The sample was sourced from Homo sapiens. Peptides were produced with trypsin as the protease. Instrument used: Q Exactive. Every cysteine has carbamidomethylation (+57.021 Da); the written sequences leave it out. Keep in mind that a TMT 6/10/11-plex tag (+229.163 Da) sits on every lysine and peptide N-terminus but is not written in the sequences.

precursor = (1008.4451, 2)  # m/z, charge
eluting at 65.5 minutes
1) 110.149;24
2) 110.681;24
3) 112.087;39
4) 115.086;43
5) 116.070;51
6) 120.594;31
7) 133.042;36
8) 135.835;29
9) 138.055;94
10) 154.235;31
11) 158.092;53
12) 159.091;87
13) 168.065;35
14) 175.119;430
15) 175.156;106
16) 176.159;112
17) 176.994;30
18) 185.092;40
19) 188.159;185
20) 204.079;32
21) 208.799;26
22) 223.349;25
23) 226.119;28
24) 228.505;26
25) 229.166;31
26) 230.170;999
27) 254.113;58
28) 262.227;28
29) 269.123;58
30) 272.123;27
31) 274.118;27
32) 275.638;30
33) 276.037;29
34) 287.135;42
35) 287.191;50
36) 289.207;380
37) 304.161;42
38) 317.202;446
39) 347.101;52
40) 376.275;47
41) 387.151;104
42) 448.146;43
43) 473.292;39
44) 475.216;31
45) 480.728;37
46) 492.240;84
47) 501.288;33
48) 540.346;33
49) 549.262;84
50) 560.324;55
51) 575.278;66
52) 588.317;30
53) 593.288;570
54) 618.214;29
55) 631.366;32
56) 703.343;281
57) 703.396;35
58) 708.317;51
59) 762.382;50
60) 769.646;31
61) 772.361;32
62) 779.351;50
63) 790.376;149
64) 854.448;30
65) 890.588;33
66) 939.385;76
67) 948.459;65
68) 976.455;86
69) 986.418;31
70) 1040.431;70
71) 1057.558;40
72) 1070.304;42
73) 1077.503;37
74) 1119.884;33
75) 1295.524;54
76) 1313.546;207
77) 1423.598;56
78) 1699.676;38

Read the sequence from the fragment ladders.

The precursor has m/z 1008.4451 and charge 2+, which gives a neutral mass of 2014.876 Da.

With water plus a proton (19.018) as the starting point, the y ladder from the C-terminus reads:
y1 175.119: +156.101 = R
y2 304.161: +129.042 = E
y4 492.240: +188.079 = possibly G + M, or S + T (order not shown)
y5 593.288: +101.048 = T
y6 708.317: +115.029 = D
y7 779.351: +71.034 = A
y8 939.385: +160.034 = C(+57.02)
y9 1040.431: +101.046 = T
y11 1313.546: +273.115 = possibly C(+57.02) + L/I, or S + W (order not shown)
y 1699.676: +386.130 = a stretch of undetermined residues
From the final y ion to the full peptide (MH+): 316.21 = S with the terminal +229.16

b series read N-terminus first; origin at a proton (1.007):
b1 317.202: +316.195 = S with the terminal +229.16
b3 501.288: +184.086 = possibly P + S (order not shown)
b4 588.317: +87.029 = S
b5 703.343: +115.026 = D
b6 790.376: +87.033 = S
b7 976.455: +186.079 = W
b8 1077.503: +101.048 = T
b 1423.598: +346.095 = possibly C(+57.02) + W (order not shown)

Reading, N- to C-terminus: S[184.086 Da]SDSWTCADT[188.079 Da]ER (unresolved stretches are given as masses).

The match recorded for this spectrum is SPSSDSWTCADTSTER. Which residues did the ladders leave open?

The gap of 184.086 is PS, calculated 184.085.
The gap of 188.079 is ST, calculated 188.080.
Peptide mass: 2014.874 Da (calculated).

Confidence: high
Ion assignments: immonium R-NH3 = 112.087, immonium C(cam) = 133.042, y1-NH3 = 158.092, immonium W = 159.091, y1 = 175.119, internal PS = 185.092, intact tag = 230.170, internal PSS-H2O = 254.113, internal PSS = 272.123, internal SW = 274.118, y2-NH3 = 287.135, a1 = 289.207, y2 = 304.161, b1 = 317.202, internal CAD = 347.101, internal PSSD = 387.151, internal TCAD = 448.146, a3 = 473.292, y4-NH3 = 475.216, y4 = 492.240, b3 = 501.288, a4 = 560.324, y5-H2O = 575.278, b4 = 588.317, y5 = 593.288, b5 = 703.343, y6 = 708.317, a6 = 762.382, b6-H2O = 772.361, y7 = 779.351, b6 = 790.376, y8 = 939.385, a7 = 948.459, b7 = 976.455, y9 = 1040.431, b8 = 1077.503, y11-H2O = 1295.524, y11 = 1313.546, b11 = 1423.598, y15 = 1699.676